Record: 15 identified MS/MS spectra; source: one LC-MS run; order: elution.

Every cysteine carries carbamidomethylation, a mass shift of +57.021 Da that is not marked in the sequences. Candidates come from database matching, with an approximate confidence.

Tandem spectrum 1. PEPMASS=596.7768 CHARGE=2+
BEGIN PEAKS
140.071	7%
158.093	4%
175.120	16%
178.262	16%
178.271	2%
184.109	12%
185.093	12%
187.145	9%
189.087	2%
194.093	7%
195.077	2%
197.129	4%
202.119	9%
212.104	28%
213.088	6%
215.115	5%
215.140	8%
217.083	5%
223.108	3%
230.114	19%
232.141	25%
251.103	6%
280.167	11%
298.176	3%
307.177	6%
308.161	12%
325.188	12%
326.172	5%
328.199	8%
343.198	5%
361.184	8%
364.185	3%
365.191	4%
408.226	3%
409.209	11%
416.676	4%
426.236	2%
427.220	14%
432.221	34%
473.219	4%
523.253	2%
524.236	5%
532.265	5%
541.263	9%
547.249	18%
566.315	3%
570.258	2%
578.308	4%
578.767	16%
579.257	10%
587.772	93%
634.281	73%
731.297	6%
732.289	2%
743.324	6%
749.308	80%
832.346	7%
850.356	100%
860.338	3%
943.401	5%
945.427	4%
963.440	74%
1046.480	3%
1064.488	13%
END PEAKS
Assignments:
* 850.356 = y8
* 587.772 = precursor-H2O++
* 749.308 = y7
* 963.440 = y9
* 634.281 = y6
* 432.221 = y4
* 212.104 = b2-H2O
* 232.141 = y2
* 230.114 = b2
* 547.249 = y5
* 175.120 = y1
* 427.220 = b4-NH3
* 1064.488 = y10
* 325.188 = b3-H2O
* 541.263 = b5-H2O
* 202.119 = a2
* 187.145 = TL-CO internal
* 215.140 = TL internal
* 361.184 = y3
* 832.346 = y8-H2O
* 731.297 = y7-H2O
* 213.088 = b2-NH3
* 743.324 = b7-H2O
* 943.401 = b9-H2O
* 524.236 = y10-NH3++
* 217.083 = TD internal
* 326.172 = b3-NH3
* 343.198 = b3
* 215.115 = y2-NH3
* 416.676 = y8-H2O++
* 158.093 = y1-NH3
* 945.427 = y9-H2O
* 473.219 = y9-H2O++
* 197.129 = TL-H2O internal
* 1046.480 = y10-H2O
* 426.236 = b4-H2O
* 189.087 = TD-CO internal
Call: QTLTDSDAEGR, very strong

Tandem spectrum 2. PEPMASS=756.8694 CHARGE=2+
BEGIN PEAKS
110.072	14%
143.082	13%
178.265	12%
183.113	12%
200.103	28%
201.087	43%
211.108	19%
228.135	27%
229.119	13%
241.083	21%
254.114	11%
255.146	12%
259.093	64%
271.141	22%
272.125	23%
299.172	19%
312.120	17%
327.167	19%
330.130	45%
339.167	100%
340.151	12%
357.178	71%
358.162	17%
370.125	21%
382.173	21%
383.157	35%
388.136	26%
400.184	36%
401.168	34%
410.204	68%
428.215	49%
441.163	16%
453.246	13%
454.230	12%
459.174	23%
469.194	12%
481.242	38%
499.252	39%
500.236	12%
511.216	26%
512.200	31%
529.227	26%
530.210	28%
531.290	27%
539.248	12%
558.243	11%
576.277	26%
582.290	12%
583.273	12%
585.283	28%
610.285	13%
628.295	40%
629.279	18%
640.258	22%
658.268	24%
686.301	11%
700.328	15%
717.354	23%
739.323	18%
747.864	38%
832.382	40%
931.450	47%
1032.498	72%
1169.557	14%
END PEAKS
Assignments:
* 1032.498 = y10
* 357.178 = SATP internal
* 931.450 = y9
* 832.382 = y8
* 481.242 = b4
* 747.864 = precursor-H2O++
* 401.168 = VDAD internal
* 585.283 = y11++
* 531.290 = y5
* 576.277 = y11-H2O++
* 717.354 = y7
* 700.328 = y13++
* 1169.557 = y11
* 110.072 = imm H
* 453.246 = a4
* 255.146 = y2-NH3
* 582.290 = b5
Call: ITEHTVDADSATPR, very strong

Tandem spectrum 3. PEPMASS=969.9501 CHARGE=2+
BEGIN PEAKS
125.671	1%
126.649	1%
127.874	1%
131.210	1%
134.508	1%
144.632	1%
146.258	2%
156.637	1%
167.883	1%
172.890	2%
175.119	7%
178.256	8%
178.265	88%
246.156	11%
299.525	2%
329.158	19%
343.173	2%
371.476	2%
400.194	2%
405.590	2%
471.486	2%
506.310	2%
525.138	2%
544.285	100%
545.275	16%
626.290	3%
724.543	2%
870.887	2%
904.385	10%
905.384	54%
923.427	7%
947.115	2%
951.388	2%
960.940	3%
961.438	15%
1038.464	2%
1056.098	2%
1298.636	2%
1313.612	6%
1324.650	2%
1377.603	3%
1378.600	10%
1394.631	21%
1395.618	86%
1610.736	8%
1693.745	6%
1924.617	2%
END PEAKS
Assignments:
* 544.285 = y5
* 1395.618 = b14
* 329.158 = b3
* 961.438 = precursor-NH3++
* 246.156 = y2
* 1378.600 = b14-NH3
* 1610.736 = y16
* 175.119 = y1
* 923.427 = b9
* 1313.612 = y13
* 1693.745 = b17
* 960.940 = precursor-H2O++
* 626.290 = b6
* 1377.603 = b14-H2O
* 400.194 = b4
* 343.173 = y3-NH3
Call: RGDAPEAPEGNVSDPSNAR, strong

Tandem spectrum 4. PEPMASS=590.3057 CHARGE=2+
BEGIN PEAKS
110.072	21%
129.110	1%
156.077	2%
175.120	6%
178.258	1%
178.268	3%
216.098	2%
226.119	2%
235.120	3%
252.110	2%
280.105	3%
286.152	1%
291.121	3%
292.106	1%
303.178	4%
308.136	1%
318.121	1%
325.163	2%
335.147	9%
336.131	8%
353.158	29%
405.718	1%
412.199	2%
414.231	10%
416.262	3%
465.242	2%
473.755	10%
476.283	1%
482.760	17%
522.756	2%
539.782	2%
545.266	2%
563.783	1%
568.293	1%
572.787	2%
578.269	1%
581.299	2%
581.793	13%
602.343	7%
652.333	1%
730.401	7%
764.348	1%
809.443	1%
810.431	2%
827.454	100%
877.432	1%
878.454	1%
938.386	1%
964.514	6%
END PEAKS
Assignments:
* 827.454 = y7
* 353.158 = b3
* 110.072 = imm H
* 482.760 = y8++
* 581.793 = precursor-NH3++
* 414.231 = y7++
* 335.147 = b3-H2O
* 336.131 = b3-NH3
* 602.343 = y5
* 730.401 = y6
* 964.514 = y8
* 175.120 = y1
* 303.178 = y3
* 416.262 = y4
* 235.120 = HP internal
* 810.431 = y7-NH3
* 226.119 = PQ internal
* 325.163 = a3
* 216.098 = b2
* 539.782 = y9++
* 581.299 = precursor-H2O++
* 252.110 = NH internal
* 412.199 = PQW internal
* 877.432 = b7
* 764.348 = b6
* 405.718 = y7-NH3++
* 578.269 = b5
* 286.152 = y3-NH3
Call: TNHPQWIGAR, very strong

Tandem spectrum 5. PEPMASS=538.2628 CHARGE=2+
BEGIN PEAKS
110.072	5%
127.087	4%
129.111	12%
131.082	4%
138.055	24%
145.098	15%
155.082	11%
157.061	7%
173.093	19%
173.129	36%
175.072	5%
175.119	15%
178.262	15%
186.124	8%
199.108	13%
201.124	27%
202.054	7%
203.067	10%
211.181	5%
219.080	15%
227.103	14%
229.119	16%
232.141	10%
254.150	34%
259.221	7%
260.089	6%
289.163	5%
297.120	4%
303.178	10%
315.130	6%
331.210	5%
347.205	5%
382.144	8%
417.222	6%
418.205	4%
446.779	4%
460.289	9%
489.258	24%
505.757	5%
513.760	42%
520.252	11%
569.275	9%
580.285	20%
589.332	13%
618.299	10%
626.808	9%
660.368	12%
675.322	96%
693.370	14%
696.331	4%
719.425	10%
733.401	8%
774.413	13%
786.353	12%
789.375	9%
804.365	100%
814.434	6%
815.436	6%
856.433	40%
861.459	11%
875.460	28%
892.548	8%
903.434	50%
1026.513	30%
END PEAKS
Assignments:
* 804.365 = y7
* 675.322 = y6
* 903.434 = y8
* 173.129 = TV-CO internal
* 254.150 = b3-H2O
* 201.124 = TV internal
* 489.258 = y4
* 173.093 = b2
* 229.119 = VE internal
* 175.119 = y1
* 145.098 = a2
* 786.353 = y7-H2O
* 155.082 = b2-H2O
* 618.299 = y5
* 303.178 = y3
* 232.141 = y2
Call: ATVEGEWAGR, very strong

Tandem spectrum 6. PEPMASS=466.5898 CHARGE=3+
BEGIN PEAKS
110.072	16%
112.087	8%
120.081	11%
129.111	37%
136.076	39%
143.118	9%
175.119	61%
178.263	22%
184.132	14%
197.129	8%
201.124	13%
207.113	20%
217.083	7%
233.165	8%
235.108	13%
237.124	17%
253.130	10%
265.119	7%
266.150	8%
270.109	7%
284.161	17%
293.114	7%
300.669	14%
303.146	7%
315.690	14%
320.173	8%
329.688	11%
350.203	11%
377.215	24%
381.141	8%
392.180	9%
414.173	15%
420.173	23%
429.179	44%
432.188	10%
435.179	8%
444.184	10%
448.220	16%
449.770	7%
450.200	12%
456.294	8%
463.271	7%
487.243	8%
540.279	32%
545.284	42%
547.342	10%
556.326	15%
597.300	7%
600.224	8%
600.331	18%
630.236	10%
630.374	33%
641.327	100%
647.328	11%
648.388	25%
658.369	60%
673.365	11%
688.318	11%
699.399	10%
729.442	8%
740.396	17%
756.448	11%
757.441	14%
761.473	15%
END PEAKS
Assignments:
* 641.327 = y5
* 175.119 = y1
* 658.369 = b5
* 545.284 = b4
* 136.076 = imm Y
* 630.374 = a5
* 540.279 = y4
* 377.215 = y3
* 740.396 = y6
* 757.441 = b6
* 329.688 = b5++
* 112.087 = imm R-NH3
* 320.173 = b2
* 729.442 = a6
* 303.146 = b2-NH3
Call: YRPQLVTYTTR, very strong

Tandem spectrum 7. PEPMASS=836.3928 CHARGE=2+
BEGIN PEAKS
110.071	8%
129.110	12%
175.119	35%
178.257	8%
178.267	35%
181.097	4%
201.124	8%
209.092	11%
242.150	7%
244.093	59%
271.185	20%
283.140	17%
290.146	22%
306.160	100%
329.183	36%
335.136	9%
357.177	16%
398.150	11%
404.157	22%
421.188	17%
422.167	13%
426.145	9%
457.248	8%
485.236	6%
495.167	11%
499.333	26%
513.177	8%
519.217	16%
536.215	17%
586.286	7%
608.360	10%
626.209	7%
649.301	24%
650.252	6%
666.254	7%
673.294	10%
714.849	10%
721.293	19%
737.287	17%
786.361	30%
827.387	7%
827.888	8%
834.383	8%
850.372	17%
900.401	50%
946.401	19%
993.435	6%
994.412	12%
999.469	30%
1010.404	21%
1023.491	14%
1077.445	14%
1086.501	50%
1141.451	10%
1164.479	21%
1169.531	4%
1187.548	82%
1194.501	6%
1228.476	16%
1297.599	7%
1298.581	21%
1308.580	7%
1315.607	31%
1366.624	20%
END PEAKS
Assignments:
* 306.160 = y2
* 1187.548 = y10
* 244.093 = b3
* 1086.501 = y9
* 900.401 = y7
* 329.183 = a4
* 175.119 = y1
* 1315.607 = y11
* 786.361 = y6
* 999.469 = y8
* 649.301 = y5
* 404.157 = y3-NH3
* 1298.581 = y11-NH3
* 1366.624 = b13
* 421.188 = y3
* 536.215 = y4
* 357.177 = b4
* 1023.491 = b10
* 714.849 = y12++
* 827.888 = precursor-H2O++ 13C
* 110.071 = imm H
* 1297.599 = y11-H2O
* 242.150 = IQ internal
* 586.286 = b6
* 827.387 = precursor-H2O++
* 485.236 = b5
* 1169.531 = y10-H2O
Call: AGDIQTSVNHIDDMR, very strong

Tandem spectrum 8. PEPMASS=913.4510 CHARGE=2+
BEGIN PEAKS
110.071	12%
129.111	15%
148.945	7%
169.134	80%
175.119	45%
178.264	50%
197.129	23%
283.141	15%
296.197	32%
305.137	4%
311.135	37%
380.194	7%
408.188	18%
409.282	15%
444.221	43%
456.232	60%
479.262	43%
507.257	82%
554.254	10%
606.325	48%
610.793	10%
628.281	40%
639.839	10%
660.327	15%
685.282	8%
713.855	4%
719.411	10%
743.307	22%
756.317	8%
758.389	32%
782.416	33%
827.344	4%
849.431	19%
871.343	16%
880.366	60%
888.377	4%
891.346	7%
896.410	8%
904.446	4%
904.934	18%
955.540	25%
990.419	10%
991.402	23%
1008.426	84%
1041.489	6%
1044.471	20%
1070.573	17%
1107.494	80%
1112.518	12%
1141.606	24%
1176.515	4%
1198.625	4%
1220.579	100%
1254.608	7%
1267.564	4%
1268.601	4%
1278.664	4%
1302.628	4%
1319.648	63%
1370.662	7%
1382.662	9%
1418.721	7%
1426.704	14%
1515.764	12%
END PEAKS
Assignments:
* 1220.579 = y11
* 1008.426 = y9
* 507.257 = b6
* 169.134 = PV-CO internal
* 1107.494 = y10
* 1319.648 = y12
* 880.366 = y8
* 456.232 = y4
* 606.325 = b7
* 175.119 = y1
* 479.262 = a6
* 628.281 = y6
* 311.135 = b4
* 296.197 = PVV internal
* 758.389 = y14++
* 991.402 = y9-NH3
* 197.129 = PV internal
* 743.307 = y7
* 849.431 = y17-NH3++
* 904.934 = precursor-NH3++
* 408.188 = b5
* 283.141 = a4
* 660.327 = y12++
* 409.282 = PVVL internal
* 1515.764 = y14
* 110.071 = imm H
* 610.793 = y11++
* 719.411 = b8
* 990.419 = y9-H2O
* 554.254 = y10++
* 1418.721 = y13
* 1370.662 = b14
* 380.194 = a5
* 1198.625 = b12
* 904.446 = precursor-H2O++
* 1302.628 = y12-NH3
Call: [Gln->pyro-Glu]-QAGAPVVLVQHDGDSGHR, very strong

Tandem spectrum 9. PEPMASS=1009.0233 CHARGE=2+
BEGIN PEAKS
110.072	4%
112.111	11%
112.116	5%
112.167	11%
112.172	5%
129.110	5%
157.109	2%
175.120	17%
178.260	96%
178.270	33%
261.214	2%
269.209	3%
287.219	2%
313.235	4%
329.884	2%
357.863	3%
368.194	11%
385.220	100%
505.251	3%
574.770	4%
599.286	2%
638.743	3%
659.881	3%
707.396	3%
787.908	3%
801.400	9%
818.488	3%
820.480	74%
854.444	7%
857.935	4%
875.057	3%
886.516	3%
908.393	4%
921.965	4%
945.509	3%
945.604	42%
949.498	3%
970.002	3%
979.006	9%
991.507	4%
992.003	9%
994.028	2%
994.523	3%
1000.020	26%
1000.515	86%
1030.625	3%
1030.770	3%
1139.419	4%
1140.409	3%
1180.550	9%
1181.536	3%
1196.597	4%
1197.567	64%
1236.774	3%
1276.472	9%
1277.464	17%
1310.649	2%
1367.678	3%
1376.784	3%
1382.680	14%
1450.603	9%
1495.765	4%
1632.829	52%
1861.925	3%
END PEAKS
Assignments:
* 385.220 = b3
* 1000.515 = precursor-NH3++
* 820.480 = y7
* 1197.567 = b10
* 1632.829 = y14
* 1000.020 = precursor-H2O++
* 175.120 = y1
* 1382.680 = y12
* 368.194 = b3-NH3
* 801.400 = b14++
* 1180.550 = b10-NH3
* 1495.765 = y13
* 857.935 = b15++
* 110.072 = imm H
* 1196.597 = y11
* 921.965 = b16++
* 707.396 = y6
* 1367.678 = b12
* 505.251 = b4-NH3
* 599.286 = b10++
* 1310.649 = b11
* 157.109 = y1-H2O
Call: RLDHIWSSSDLGPHLQR, very strong

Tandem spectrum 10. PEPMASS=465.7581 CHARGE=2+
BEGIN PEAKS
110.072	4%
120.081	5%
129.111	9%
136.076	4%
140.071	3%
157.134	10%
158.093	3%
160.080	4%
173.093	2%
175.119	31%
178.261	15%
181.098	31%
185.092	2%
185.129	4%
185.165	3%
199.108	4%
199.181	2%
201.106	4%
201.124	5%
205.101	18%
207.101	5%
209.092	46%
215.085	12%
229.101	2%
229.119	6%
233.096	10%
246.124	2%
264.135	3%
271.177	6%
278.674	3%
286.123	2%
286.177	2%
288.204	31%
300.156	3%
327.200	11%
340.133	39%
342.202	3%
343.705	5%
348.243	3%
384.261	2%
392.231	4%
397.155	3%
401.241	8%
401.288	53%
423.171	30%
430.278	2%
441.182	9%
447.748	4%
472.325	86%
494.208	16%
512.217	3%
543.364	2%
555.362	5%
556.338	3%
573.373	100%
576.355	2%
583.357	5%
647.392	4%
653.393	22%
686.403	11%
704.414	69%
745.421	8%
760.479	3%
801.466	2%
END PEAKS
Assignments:
* 573.373 = y5
* 472.325 = y4
* 704.414 = y6
* 401.288 = y3
* 209.092 = b2-H2O
* 340.133 = b3-H2O
* 175.119 = y1
* 288.204 = y2
* 205.101 = MT-CO internal
* 215.085 = MT-H2O internal
* 686.403 = y6-H2O
* 233.096 = MT internal
* 157.134 = AL-CO internal
* 441.182 = b4-H2O
* 401.241 = y7++
* 271.177 = y2-NH3
* 343.705 = y6-H2O++
* 555.362 = y5-H2O
* 199.108 = a2
* 185.129 = AL internal
* 201.106 = PM-CO internal
* 392.231 = y7-H2O++
* 512.217 = b5-H2O
* 278.674 = y5-NH3++
* 158.093 = y1-NH3
* 173.093 = TA internal
* 229.101 = PM internal
* 801.466 = y7
* 384.261 = y3-NH3
* 286.177 = TAL internal
Call: EPMTALLR, very strong

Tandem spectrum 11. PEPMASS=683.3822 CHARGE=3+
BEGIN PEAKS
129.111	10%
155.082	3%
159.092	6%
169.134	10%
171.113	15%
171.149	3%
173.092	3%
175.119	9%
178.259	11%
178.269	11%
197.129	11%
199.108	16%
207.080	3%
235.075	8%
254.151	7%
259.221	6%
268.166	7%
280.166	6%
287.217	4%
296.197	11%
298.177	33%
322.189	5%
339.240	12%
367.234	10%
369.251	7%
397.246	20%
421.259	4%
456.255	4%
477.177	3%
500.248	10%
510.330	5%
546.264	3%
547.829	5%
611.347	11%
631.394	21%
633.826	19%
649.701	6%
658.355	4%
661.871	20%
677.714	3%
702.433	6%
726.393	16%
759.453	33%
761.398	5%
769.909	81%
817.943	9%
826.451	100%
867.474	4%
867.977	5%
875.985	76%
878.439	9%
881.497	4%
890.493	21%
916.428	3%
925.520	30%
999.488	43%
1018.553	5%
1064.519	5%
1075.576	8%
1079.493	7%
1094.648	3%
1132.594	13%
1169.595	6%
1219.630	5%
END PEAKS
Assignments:
* 826.451 = y14++
* 769.909 = y13++
* 875.985 = y15++
* 298.177 = b3
* 925.520 = y16++
* 397.246 = b4
* 661.871 = y11++
* 199.108 = b2
* 171.113 = a2
* 197.129 = PV internal
* 611.347 = y10++
* 296.197 = PVV internal
* 169.134 = PV-CO internal
* 817.943 = y14-NH3++
* 175.119 = y1
* 369.251 = a4
* 649.701 = y17+++
* 280.166 = b3-H2O
* 867.977 = y15-NH3++ 13C
* 510.330 = b5
* 761.398 = y13-NH3++
* 867.474 = y15-NH3++
* 456.255 = y4
* 677.714 = precursor-NH3+++
Call: TPVVLSETPLHYVRPSPR, strong

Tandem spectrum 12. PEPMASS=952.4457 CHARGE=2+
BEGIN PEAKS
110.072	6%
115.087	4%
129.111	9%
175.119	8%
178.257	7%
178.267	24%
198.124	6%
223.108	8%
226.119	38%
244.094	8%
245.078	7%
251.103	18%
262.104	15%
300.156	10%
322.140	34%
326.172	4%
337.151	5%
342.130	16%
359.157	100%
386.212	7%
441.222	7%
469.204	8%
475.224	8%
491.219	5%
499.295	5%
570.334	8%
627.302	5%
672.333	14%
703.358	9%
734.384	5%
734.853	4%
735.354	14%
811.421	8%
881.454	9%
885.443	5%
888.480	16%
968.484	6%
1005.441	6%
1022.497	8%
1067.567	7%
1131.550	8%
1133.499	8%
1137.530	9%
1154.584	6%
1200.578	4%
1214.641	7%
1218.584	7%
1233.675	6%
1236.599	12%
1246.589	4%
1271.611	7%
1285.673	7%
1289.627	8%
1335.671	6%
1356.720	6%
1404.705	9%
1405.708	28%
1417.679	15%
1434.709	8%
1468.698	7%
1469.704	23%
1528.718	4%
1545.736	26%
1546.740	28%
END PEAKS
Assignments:
* 359.157 = y3
* 1546.740 = b14 13C
* 1545.736 = b14
* 342.130 = y3-NH3
* 262.104 = y2
* 1417.679 = b13
* 300.156 = b3
* 881.454 = b8
* 1131.550 = b10
* 1289.627 = b12
* 244.094 = y2-H2O
* 469.204 = y4-H2O
* 245.078 = y2-NH3
* 1271.611 = b12-H2O
* 1218.584 = b11
* 110.072 = imm H
* 968.484 = b9
* 734.384 = b7
* 1528.718 = b14-NH3
* 326.172 = DLP internal
* 1200.578 = b11-H2O
Call: LADLPSHFSYSAQQPQD, very strong
Probable co-eluting peptide: SYALPAM[Oxidation]ENVALWHER (2+), giving y1 175.119, b2 251.103, b3 322.140, y3 441.222, y4 627.302, y6 811.421, y12 1468.698

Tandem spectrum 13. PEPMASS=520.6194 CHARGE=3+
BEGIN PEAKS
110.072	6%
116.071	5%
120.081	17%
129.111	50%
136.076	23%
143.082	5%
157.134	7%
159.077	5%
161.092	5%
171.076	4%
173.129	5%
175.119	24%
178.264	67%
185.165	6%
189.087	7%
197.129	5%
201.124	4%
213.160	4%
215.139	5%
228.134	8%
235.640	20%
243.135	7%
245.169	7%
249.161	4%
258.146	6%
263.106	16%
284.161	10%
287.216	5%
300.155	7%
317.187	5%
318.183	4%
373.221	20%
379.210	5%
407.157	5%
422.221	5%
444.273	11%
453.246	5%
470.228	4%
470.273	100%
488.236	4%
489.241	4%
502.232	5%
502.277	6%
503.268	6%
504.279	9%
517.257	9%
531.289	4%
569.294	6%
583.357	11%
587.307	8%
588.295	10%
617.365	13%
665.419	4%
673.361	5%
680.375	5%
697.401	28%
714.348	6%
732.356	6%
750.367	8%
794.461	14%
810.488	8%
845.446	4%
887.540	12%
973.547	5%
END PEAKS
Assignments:
* 470.273 = y4
* 697.401 = y6
* 175.119 = y1
* 136.076 = imm Y
* 235.640 = y4++
* 373.221 = y3
* 583.357 = y5
* 284.161 = b3-H2O
* 504.279 = YLNL internal
* 228.134 = LN internal
* 810.488 = y7
* 750.367 = b7
* 587.307 = b6
* 189.087 = b2
* 300.155 = LAD internal
* 732.356 = b7-H2O
* 569.294 = b6-H2O
* 215.139 = TL internal
* 453.246 = y4-NH3
* 973.547 = y8
* 161.092 = a2
* 680.375 = y6-NH3
* 197.129 = TL-H2O internal
* 845.446 = b8-H2O
* 470.228 = b5-H2O
* 171.076 = b2-H2O
* 488.236 = b5
Call: STLADVYLNLPPTR, very strong

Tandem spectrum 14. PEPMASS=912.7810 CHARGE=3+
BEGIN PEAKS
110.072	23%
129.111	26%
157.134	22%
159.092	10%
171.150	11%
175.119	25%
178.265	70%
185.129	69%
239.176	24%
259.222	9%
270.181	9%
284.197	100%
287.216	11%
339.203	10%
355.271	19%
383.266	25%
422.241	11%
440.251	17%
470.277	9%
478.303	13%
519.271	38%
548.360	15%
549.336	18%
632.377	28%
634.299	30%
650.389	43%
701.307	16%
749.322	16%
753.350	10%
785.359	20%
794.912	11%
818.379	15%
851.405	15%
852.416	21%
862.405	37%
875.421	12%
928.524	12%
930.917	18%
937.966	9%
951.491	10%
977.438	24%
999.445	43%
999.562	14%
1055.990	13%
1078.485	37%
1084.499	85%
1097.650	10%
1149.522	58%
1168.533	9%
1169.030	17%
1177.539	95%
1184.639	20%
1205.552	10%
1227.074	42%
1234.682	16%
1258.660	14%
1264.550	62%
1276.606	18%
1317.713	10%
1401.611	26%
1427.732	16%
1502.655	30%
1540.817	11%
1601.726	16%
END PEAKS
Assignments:
* 284.197 = b3
* 1177.539 = y20++
* 1084.499 = y19++
* 185.129 = b2
* 1264.550 = y11
* 1149.522 = y10
* 999.445 = y17++
* 1227.074 = y21++
* 519.271 = y4
* 862.405 = y7
* 1078.485 = y9
* 634.299 = y5
* 1502.655 = y13
* 1401.611 = y12
* 383.266 = b4
* 175.119 = y1
* 977.438 = y8
* 110.072 = imm H
* 157.134 = a2
* 355.271 = a4
* 1276.606 = y22++
* 930.917 = y16++
* 1169.030 = y20-NH3++
* 749.322 = y6
* 1234.682 = b11
* 701.307 = y12++
* 1601.726 = y14
* 818.379 = y21+++
* 851.405 = y22+++
* 1055.990 = y18++
* 159.092 = imm W
* 1317.713 = b12-H2O
* 1168.533 = y20-H2O++
* 270.181 = AVV internal
* 937.966 = b17++
Call: LAVVWGLHCVVTHDATDLDDMVNR, very strong

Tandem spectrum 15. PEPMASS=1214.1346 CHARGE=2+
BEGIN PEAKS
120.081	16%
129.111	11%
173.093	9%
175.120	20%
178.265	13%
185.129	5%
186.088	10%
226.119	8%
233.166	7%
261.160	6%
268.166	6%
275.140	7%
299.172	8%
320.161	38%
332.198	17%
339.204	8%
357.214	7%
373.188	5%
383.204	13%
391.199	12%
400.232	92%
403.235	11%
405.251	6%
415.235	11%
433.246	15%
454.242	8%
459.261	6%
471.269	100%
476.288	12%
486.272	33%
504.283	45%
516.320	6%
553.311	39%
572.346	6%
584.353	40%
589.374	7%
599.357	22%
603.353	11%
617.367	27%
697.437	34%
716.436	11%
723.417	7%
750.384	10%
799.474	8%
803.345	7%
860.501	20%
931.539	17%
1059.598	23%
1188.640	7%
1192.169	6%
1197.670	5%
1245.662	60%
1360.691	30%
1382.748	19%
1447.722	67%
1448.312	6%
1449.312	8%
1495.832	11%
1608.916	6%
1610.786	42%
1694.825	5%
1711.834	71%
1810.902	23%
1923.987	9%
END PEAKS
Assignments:
* 471.269 = y4
* 400.232 = y3
* 1711.834 = y15
* 1447.722 = y13
* 1245.662 = y11
* 504.283 = b5
* 1610.786 = y14
* 584.353 = y5
* 320.161 = b3
* 697.437 = y6
* 486.272 = b5-H2O
* 1360.691 = y12
* 617.367 = b6
* 1810.902 = y16
* 1059.598 = y9
* 599.357 = b6-H2O
* 175.120 = y1
* 860.501 = y7
* 332.198 = AFI internal
* 931.539 = y8
* 120.081 = imm F
* 433.246 = b4
* 383.204 = y3-NH3
* 476.288 = a5
* 403.235 = AFIA internal
* 716.436 = b7
* 415.235 = b4-H2O
* 173.093 = b2
* 1923.987 = y17
* 226.119 = PQ internal
* 454.242 = y4-NH3
* 799.474 = b8-H2O
* 1188.640 = y10
* 233.166 = FI-CO internal
* 589.374 = a6
* 405.251 = a4
* 261.160 = FI internal
* 185.129 = IA internal
Call: TAFIALVTYSDGEQAYIIAPQR, very strong

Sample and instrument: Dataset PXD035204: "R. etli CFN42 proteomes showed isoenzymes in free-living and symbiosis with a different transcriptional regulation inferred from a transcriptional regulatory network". Material from Rhizobium etli CFN 42 was analysed. Proteolysis: trypsin. Data were collected with HCD fragmentation on LTQ.